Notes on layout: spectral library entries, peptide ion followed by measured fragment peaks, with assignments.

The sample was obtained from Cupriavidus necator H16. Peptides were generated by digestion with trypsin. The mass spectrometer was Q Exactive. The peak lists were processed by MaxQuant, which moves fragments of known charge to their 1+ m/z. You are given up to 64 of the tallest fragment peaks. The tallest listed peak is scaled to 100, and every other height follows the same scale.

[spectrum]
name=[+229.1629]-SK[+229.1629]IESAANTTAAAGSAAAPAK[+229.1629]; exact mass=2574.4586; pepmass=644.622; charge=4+
115.088=3(internal AA-28)  141.103=4(internal AP-28)  143.083=7(internal AA)  159.077=2(internal SA)  167.082=3
169.098=4(internal AP)  170.094=2  185.093=2  186.125=2  198.089=9(internal NT-18)
200.104=2(internal AAG)  214.120=4(internal AAA)  216.099=3(internal NT)  230.115=2(internal SAA)  230.172=14(cleaved tag)
269.127=5(internal ANT-18)  287.138=2(internal ANT)  313.152=2  340.164=2  376.278=25(y1)
387.240=2  447.315=16(y2)  544.368=100(y3)  548.326=3  615.406=16(y4)
661.411=3  686.443=10(y5)  901.511=2  916.591=5(b4)  1003.623=5(b5)
1046.664=2(a6)  1074.660=17(b6)  1132.810=2  1145.697=26(b7)  1162.724=2
1259.740=30(b8)  1287.933=20  1314.785=2  1316.766=4  1332.793=3(a9)
1342.778=23(b9-18)  1360.788=25(b9)  1382.781=4  1397.816=2  1399.801=11
1407.799=14  1415.825=4  1417.811=6  1425.816=69  1433.842=3(a10)
1443.825=57(b10-18)  1461.836=21(b10)  1468.856=2  1470.839=3  1488.846=3
1496.850=5  1514.862=55(b11-18)  1532.873=28(b11)  1567.886=2  1585.893=5(b12-18)
1603.910=25(b12)  1674.946=5(b13)  1731.967=3(b14)  1799.986=2
Certainty: very strong

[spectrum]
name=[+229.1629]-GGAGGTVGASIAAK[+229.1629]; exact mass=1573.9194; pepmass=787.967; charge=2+
143.119=3  173.151=3  175.120=2  186.154=2  230.172=18(cleaved tag)
287.194=3(b1)  344.215=2(b2)  357.178=1  376.278=10(y1)  387.258=2(a3)
415.252=3(b3)  447.315=6(y2)  472.274=2(b4)  518.353=7(y3)  529.296=3(b5)
602.349=2(a6)  630.344=6(b6)  631.436=3(y4)  701.418=1(a7)  718.469=3(y5)
729.412=5(b7)  829.476=1(a9)  846.528=7(y7)  857.470=4(b9)  926.492=2(b10-18)
944.503=7(b10)  945.597=2(y8)  1029.592=1(a11)  1039.575=2(b11-18)  1057.589=4(b11)
1128.623=5(b12)  1160.690=2(y11)  1199.663=3(b13)  1288.748=1(y13)  1345.766=2
1401.802=2  1419.812=27  1530.910=2  1556.922=4  1572.970=7
1574.933=100(parent)
Certainty: very strong